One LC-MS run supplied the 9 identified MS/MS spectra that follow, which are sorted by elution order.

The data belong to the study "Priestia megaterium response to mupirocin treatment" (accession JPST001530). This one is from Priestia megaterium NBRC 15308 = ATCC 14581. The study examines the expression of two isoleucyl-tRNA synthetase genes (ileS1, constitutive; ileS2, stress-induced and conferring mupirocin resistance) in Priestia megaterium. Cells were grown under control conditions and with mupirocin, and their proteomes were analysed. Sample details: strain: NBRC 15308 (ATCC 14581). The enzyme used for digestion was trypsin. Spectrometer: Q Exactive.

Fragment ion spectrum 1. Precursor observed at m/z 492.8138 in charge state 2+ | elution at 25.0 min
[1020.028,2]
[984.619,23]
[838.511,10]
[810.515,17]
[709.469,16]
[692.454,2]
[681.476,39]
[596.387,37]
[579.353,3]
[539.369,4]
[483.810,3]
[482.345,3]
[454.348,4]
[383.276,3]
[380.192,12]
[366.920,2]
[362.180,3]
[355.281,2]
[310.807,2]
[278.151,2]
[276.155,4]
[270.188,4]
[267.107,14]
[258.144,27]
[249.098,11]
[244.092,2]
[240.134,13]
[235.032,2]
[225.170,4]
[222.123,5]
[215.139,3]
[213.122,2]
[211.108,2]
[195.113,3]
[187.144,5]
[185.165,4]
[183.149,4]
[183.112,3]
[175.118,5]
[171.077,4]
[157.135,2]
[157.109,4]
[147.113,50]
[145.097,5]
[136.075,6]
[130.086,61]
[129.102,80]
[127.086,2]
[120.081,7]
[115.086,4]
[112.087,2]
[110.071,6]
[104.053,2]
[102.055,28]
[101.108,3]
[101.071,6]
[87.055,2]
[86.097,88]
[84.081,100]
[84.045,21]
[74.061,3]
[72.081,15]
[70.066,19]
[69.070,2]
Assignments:
mz,ion
72.08,immonium V
84.05,immonium E-H2O
84.08,immonium K-NH3
86.10,immonium L/I
101.11,immonium K
102.06,immonium E
112.09,immonium R-NH3
129.10,y1-H2O
130.09,y1-NH3
147.11,y1
258.14,y2-H2O
270.19,b2
276.16,y2
355.28,a3
383.28,b3
454.35,a4
482.35,b4
483.81,precursor-H2O 2+
539.37,b5
579.35,b6-NH3
596.39,b6
681.48,a7
692.45,b7-NH3
709.47,b7
810.52,y8-H2O
838.51,b8
984.62,precursor
Top candidate: RLIVGGLEK 0.99
Error: +0.3 ppm; Share of listed intensity explained: 78%; Source protein: Lysine--tRNA ligase (lysS, A0A0B6AJP7); Organism: Priestia megaterium

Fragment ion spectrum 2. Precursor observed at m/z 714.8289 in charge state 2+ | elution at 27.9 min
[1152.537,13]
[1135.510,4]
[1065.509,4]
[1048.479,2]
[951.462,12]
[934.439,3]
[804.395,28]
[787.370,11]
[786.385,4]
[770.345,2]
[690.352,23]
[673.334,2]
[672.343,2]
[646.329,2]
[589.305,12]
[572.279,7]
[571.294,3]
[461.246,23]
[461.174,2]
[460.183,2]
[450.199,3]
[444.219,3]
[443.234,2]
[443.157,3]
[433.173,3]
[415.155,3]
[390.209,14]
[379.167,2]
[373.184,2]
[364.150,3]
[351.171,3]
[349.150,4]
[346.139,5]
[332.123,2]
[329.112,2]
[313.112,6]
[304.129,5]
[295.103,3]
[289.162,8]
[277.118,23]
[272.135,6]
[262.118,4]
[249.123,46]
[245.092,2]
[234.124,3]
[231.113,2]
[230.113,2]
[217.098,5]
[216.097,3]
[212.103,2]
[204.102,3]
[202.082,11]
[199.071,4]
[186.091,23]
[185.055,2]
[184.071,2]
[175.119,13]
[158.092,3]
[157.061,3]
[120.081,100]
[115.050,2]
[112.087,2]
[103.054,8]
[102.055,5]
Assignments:
mz,ion
102.06,immonium E
112.09,immonium R-NH3
120.08,immonium F
158.09,y1-NH3
175.12,y1
184.07,internal-SN-H2O
202.08,internal-SN
212.10,internal-TQ-H2O
216.10,internal-NT
230.11,internal-TQ
234.12,internal-NF-CO
249.12,a2
262.12,internal-NF
272.14,y2-NH3
277.12,b2
289.16,y2
346.14,b3-H2O
349.15,internal-SNF
364.15,b3
373.18,y3-NH3
390.21,y3
443.23,y4-H2O
444.22,y4-NH3
460.18,b4-H2O
461.25,y4
571.29,y5-H2O
572.28,y5-NH3
589.31,y5
672.34,y6-H2O
690.35,y6
786.39,y7-H2O
787.37,y7-NH3
804.40,y7
934.44,y8-NH3
951.46,y8
1048.48,y9-NH3
1065.51,y9
1135.51,y10-NH3
1152.54,y10
Top candidate: FESNFNTQATNR 0.99
Error: +0.2 ppm; Share of listed intensity explained: 81%; Source protein: Lysozyme C (LYZ, P00698); Organism: Gallus gallus

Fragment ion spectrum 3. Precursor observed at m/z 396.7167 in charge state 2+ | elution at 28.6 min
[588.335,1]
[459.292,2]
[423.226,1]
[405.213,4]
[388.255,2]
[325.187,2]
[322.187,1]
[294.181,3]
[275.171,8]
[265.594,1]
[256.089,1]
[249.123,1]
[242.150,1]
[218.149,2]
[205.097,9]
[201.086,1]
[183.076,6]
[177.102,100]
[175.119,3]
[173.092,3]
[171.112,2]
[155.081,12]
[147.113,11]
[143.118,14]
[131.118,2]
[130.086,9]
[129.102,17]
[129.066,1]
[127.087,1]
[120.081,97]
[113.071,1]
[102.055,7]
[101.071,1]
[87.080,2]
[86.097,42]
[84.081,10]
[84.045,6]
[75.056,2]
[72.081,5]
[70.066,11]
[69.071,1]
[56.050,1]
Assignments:
mz,ion
84.05,immonium E-H2O
84.08,immonium K-NH3
86.10,immonium L/I
101.07,internal-GA-CO
102.06,immonium E
120.08,immonium F
129.07,internal-GA
129.10,y1-H2O
130.09,y1-NH3
143.12,internal-LG-CO
147.11,y1
171.11,internal-LG
173.09,internal-EA-CO
177.10,a2
183.08,internal-EA-H2O
201.09,internal-EA
205.10,b2
218.15,y2
242.15,internal-ALG
275.17,y3
388.26,y4
459.29,y5
588.34,y6
Top candidate: GFEALGAK 0.99
Error: +1.4 ppm; Share of listed intensity explained: 86%; Source protein: UDP-N-acetylglucosamine 1-carboxyvinyltransferase (murA, A0A0B6AHJ7); Organism: Priestia megaterium

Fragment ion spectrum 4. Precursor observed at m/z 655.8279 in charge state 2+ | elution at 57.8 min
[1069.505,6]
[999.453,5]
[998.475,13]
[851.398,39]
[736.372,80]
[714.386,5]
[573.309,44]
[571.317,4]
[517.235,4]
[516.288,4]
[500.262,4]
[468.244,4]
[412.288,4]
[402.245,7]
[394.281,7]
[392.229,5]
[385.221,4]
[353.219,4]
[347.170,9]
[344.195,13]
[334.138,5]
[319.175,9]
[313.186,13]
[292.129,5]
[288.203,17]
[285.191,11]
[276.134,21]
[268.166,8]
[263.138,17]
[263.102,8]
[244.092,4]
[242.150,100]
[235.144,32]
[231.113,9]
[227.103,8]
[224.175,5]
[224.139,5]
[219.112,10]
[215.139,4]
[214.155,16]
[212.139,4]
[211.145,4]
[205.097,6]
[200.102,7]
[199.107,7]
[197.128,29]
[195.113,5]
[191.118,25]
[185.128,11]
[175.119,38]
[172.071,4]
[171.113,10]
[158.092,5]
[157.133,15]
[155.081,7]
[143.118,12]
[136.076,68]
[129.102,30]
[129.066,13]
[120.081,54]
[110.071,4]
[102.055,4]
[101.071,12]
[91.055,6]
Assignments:
mz,ion
101.07,a2
120.08,immonium F
129.07,b2
136.08,immonium Y
157.13,internal-AI-CO
158.09,y1-NH3
172.07,internal-GN
175.12,y1
185.13,internal-AI
191.12,internal-AF-CO
214.16,a3
219.11,internal-AF
224.14,b3-H2O
242.15,b3
263.10,internal-FD
285.19,a4
288.20,y2
313.19,b4
334.14,internal-AFD
385.22,y3-NH3
402.25,y3
516.29,y4
573.31,y5
736.37,y6
851.40,y7
998.48,y8
1069.51,y9
Top candidate: GAIAFDYGNNIR 0.99
Error: -0.2 ppm; Share of listed intensity explained: 66%; Source protein: Urocanate hydratase (hutU, A0A0B6ADB8); Organism: Priestia megaterium

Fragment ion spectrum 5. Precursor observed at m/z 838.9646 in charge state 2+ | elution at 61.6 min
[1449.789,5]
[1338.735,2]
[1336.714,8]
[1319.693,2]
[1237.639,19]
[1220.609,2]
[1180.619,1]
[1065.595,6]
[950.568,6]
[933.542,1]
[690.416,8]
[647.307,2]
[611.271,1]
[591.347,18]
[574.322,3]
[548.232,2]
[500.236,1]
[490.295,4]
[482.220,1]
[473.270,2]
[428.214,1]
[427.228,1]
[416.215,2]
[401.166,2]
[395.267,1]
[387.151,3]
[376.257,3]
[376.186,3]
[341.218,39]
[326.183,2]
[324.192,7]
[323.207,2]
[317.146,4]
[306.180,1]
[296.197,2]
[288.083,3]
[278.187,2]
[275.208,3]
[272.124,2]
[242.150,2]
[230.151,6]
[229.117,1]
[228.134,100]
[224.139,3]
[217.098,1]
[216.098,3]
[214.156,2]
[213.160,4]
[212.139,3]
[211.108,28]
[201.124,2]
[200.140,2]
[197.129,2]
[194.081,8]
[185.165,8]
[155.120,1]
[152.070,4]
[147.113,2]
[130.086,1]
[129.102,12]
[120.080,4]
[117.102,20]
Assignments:
mz,ion
120.08,immonium F
129.10,y1-H2O
130.09,y1-NH3
147.11,y1
185.17,internal-LV-CO
200.14,a2
201.12,internal-VT
211.11,b2-NH3
212.14,internal-TK-H2O
213.16,internal-LV
214.16,internal-QL-CO
216.10,internal-TN
228.13,b2
229.12,internal-DL
230.15,internal-TK
242.15,internal-QL
272.12,internal-VGD
275.21,y2
288.08,internal-GDD
317.15,internal-TNT
323.21,b3-H2O
324.19,b3-NH3
341.22,b3
376.19,internal-DLF
376.26,y3
387.15,internal-VGDD
401.17,internal-GDDL
416.22,internal-VTNT
473.27,y4-NH3
490.30,y4
574.32,y5-NH3
591.35,y5
690.42,y6
933.54,y8-NH3
950.57,y8
1065.60,y9
1180.62,y10
1220.61,y11-NH3
1237.64,y11
1319.69,y12-NH3
1336.71,y12
1449.79,y13
Top candidate: VQLVGDDLFVTNTKK 0.99
Error: +0.1 ppm; Share of listed intensity explained: 85%; Source protein: Enolase (eno, A0A0B6AWN1); Organism: Priestia megaterium

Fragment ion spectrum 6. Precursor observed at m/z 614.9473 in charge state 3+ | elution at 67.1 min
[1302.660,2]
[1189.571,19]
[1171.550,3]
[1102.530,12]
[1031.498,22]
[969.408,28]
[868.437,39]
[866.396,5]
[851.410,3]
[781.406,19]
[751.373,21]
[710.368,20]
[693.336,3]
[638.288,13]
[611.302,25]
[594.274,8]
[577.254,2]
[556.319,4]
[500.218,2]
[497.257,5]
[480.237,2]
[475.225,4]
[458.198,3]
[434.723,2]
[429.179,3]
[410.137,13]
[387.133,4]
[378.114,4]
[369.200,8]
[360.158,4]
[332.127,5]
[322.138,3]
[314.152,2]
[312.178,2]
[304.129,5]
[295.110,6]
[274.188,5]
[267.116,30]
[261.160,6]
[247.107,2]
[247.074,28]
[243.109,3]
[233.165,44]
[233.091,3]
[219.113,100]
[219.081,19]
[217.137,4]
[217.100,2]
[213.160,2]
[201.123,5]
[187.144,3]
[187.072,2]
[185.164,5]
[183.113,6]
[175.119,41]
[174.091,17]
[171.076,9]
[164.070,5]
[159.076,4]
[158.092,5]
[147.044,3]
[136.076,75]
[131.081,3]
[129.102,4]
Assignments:
mz,ion
131.08,internal-SA-CO
136.08,immonium Y
158.09,y1-NH3
159.08,internal-SA
175.12,y1
183.11,internal-LS-H2O
201.12,internal-LS
219.08,internal-MD-CO
243.11,internal-NQ
247.07,internal-MD
267.12,a2
295.11,b2
304.13,internal-SAY-H2O
312.18,y2
322.14,internal-SAY
360.16,internal-DML
369.20,y3
378.11,internal-MDM
410.14,b3
434.72,y8 2+
480.24,y4-NH3
497.26,y4
594.27,y5-NH3
611.30,y5
693.34,y6-NH3
710.37,y6
781.41,y7
851.41,y8-NH3
868.44,y8
1031.50,y9
1102.53,y10
1171.55,y11-H2O
1189.57,y11
1302.66,y12
Top candidate: YMDMLSAYSAVNQGHR 0.99
Error: +0.6 ppm; Share of listed intensity explained: 59%; Source protein: Ornithine aminotransferase (rocD, A0A0B6AK49); Organism: Priestia megaterium

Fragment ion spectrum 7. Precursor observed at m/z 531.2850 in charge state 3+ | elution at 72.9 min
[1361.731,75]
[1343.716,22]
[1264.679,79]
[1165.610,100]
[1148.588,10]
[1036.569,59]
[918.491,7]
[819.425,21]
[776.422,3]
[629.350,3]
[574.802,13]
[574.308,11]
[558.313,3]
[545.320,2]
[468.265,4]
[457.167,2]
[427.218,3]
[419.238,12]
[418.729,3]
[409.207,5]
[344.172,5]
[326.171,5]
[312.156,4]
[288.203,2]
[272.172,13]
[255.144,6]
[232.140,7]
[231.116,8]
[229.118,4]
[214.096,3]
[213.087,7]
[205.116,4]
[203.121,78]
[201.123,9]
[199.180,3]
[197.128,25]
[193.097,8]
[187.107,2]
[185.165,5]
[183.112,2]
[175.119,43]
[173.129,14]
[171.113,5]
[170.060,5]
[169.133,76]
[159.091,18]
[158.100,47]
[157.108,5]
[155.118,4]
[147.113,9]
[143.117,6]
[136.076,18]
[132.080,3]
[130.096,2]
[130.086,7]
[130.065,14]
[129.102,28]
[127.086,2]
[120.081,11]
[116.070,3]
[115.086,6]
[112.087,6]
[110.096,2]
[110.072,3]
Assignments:
mz,ion
112.09,immonium R-NH3
120.08,immonium F
157.11,y1-H2O
169.13,internal-VP-CO
173.13,internal-TV-CO
175.12,y1
183.11,internal-TV-H2O
197.13,internal-VP
201.12,internal-TV
203.12,a2
229.12,internal-VE
231.12,b2
255.14,y2-NH3
272.17,y2
326.17,internal-PVE
418.73,y6 2+
419.24,y3
427.22,internal-PVET
468.27,y7 2+
558.31,y4-NH3
574.31,y9-H2O 2+
819.43,y6-NH3
918.49,y7-NH3
1036.57,y8
1148.59,y9-NH3
1165.61,y9
1264.68,y10
1343.72,y11-H2O
1361.73,y11
Top candidate: MVPVETVFNRFPR 0.99
Error: -0.6 ppm; Share of listed intensity explained: 73%; Source protein: Chemotaxis protein CheA (BG04_1087, A0A0B6APW4); Organism: Priestia megaterium

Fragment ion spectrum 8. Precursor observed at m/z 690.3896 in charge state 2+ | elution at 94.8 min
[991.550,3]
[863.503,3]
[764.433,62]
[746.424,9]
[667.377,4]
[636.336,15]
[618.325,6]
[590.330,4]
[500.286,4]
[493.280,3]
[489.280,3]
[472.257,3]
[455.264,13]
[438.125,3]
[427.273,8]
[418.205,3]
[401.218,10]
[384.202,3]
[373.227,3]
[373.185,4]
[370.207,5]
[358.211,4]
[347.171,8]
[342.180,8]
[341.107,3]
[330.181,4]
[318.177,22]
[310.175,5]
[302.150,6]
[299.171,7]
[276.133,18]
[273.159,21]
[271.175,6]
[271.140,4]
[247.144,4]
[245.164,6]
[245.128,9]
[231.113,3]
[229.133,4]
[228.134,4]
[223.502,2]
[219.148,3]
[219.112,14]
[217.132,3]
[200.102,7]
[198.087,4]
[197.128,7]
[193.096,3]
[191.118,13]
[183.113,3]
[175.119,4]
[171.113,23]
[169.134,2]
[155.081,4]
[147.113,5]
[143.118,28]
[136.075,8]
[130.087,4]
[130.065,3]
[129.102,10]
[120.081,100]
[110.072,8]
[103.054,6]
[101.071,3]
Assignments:
mz,ion
120.08,immonium F
129.10,y1-H2O
130.09,y1-NH3
136.08,immonium Y
143.12,a2
147.11,y1
169.13,internal-VP-CO
171.11,b2
191.12,internal-FA-CO
197.13,internal-VP
200.10,internal-AGA
217.13,internal-PF-CO
219.11,internal-FA
219.15,internal-VF-CO
228.13,internal-GAV
245.13,internal-PF
247.14,internal-VF
276.13,internal-FAG
299.17,internal-AGAV
310.18,y2
318.18,b3
342.18,internal-PPF
347.17,internal-FAGA
358.21,internal-PFL
455.26,internal-PPFL
618.33,internal-PPFLY
667.38,y5
764.43,y6
863.50,y7
991.55,y9
Top candidate: AVFAGAVPPFLYK 0.99
Error: -0.2 ppm; Share of listed intensity explained: 70%; Source protein: Alpha/beta hydrolase family protein (BG04_604, A0A0B6AX80); Organism: Priestia megaterium

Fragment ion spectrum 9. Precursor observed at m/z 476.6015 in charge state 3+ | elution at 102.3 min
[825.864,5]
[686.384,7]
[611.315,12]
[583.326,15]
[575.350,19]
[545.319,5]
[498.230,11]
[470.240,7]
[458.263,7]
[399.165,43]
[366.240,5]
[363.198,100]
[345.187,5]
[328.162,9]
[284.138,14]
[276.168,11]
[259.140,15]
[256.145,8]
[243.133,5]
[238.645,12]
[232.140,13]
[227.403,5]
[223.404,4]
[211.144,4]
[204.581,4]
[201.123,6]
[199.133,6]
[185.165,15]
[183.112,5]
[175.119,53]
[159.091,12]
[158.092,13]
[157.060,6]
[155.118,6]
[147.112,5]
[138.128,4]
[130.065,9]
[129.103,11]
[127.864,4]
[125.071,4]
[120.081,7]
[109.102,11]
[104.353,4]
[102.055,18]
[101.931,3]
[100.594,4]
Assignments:
mz,ion
102.06,immonium E
158.09,y1-NH3
159.09,immonium W
175.12,y1
183.11,internal-IS-H2O
201.12,internal-IS
211.14,b2
238.65,y4 2+
243.13,internal-LE
256.15,internal-PW-CO
259.14,y2-NH3
276.17,y2
284.14,internal-PW
345.19,y3-H2O
363.20,y3
399.17,internal-PWD
575.35,y5
583.33,a5
611.32,b5
686.38,y6-H2O
Top candidate: IPWDVLEVISTR 0.99
Error: +0.5 ppm; Share of listed intensity explained: 68%; Source protein: GMP synthase [glutamine-hydrolyzing] (guaA, A0A0B6AGB1); Organism: Priestia megaterium